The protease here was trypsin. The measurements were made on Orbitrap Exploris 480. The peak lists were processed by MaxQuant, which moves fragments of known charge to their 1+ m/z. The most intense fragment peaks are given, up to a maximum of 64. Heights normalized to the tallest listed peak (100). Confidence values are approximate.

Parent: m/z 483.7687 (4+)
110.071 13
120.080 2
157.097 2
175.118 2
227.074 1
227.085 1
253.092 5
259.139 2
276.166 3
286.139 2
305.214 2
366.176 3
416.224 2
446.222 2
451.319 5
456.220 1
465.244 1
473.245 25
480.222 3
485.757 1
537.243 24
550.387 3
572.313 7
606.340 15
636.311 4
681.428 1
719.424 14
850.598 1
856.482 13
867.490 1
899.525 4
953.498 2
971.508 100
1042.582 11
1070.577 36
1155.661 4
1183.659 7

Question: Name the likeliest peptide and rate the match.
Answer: {"(tmtpro)-VSDIHDVILVGGM(ox)TR": "firm"}

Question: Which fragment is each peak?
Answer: imm H = 110.071, int(VG) = 157.097, y1+ = 175.118, int(HD) = 253.092, y2-NH3+ = 259.139, y2+ = 276.166, cleaved tag = 305.214, int(DIH) = 366.176, y4-CH4SO+ = 416.224, int(IHDV) = 465.244, y5-CH4SO+ = 473.245, y4+ = 480.222, y5+ = 537.243, y6-CH4SO+ = 572.313, b3+ = 606.340, y6+ = 636.311, b4+ = 719.424, b5+ = 856.482, b6-H2O+ = 953.498, b6+ = 971.508, a7+ = 1042.582, b7+ = 1070.577, a8+ = 1155.661, b8+ = 1183.659